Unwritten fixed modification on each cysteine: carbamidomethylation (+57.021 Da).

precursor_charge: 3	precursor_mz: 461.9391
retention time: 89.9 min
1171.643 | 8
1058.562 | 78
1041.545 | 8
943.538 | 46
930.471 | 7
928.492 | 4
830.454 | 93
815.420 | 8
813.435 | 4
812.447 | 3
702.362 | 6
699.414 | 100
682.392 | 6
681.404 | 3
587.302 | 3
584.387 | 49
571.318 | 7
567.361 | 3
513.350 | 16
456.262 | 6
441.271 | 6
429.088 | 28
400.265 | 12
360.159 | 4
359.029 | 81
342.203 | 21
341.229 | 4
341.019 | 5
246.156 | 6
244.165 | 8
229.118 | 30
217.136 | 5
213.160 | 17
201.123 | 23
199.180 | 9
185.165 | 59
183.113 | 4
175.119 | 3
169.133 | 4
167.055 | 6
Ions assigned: 244.165 [y(2)] | 400.265 [y(3)] | 513.350 [y(4)] | 584.387 [y(5)] | 699.414 [y(6)] | 830.454 [y(7)] | 943.538 [y(8)] | 1058.562 [y(9)] | 1171.643 [y(10)] | 213.160 [b(2)] | 441.271 [b(4)] | 567.361 [y(5)-NH3] | 681.404 [y(6)-H2O] | 682.392 [y(6)-NH3] | 812.447 [y(7)-H2O] | 813.435 [y(7)-NH3] | 1041.545 [y(9)-NH3] | 185.165 [a(2)] | 456.262 [p-NH3^3] | 201.123 [internal-ID-CO] | 229.118 [internal-ID] | 341.229 [internal-AIR] | 342.203 [internal-IID] | 360.159 [internal-DLM]
Possible sequences:
1. VIIDLMDAIRPK (confident, 99%)
Modified residues: none | Chemical formula: C62H110N16O17S | Precursor error: -0.1 ppm | Bonds covered: 9 of 11 | Order taken from the database: V1-I2, P11-K12

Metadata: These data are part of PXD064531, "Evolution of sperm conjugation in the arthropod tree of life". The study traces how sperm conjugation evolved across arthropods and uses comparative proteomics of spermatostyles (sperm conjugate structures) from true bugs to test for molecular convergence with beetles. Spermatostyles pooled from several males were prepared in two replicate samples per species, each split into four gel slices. Conditions of this sample: organism: Cuerna striata; material: spermatostyles (pooled from several males); extract: SDS-PAGE gel slice, in-gel tryptic digest; fraction: gel slice 3. The peptides come from proteins digested with trypsin. MS instrument: Orbitrap Fusion Lumos.